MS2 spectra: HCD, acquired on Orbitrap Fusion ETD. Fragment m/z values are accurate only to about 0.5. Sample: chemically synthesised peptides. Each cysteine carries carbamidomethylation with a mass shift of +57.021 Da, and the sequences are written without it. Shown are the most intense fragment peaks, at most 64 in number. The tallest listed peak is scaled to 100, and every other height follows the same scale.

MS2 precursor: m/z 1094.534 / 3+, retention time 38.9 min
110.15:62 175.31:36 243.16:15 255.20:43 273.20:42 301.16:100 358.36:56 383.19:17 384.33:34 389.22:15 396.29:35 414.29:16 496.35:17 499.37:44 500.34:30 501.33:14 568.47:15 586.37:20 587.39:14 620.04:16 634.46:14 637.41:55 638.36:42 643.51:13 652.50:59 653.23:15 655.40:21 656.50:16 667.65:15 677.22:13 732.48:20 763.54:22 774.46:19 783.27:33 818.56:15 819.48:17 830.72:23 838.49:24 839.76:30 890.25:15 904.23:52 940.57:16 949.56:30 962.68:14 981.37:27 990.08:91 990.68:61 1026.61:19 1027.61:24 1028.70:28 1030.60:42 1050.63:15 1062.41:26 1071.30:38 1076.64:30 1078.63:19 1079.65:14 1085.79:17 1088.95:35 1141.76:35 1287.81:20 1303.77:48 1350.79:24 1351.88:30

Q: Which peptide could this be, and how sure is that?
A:
1. HYLSEELRLPPQTLEGDPGAEGEEGTTTVR, 99%

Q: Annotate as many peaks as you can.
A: 301.16 is b(2), 990.08 is b(17)(2+), 110.15 is immonium H, 652.50 is y(13)(2+), 358.36 is y(3)-NH3, 904.23 is b(15)(2+), 1303.77 is y(13), 273.20 is a(2), 1071.30 is y(21)(2+), 175.31 is y(1), 396.29 is b(3)-H2O, 1141.76 is b(9), 1088.95 is parent-H2O(3+), 783.27 is b(13)(2+), 949.56 is y(9), 839.76 is b(14)(2+), 1028.70 is b(8), 981.37 is b(17)-H2O(2+), 763.54 is y(7), 732.48 is b(12)(2+), 1078.63 is y(10), 414.29 is b(3), 620.04 is b(10)(2+), 634.46 is y(6), 1079.65 is y(10) M+1

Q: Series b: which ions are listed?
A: b2, b3, b8, b9, b10, b12, b13, b14, b15 and b17.

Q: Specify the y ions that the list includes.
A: y1, y6, y7, y9, y10, y13 and y21.

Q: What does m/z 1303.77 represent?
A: Peak m/z 1303.77 -> y(13): the last 13 residues (PGAEGEEGTTTVR), charge 1+.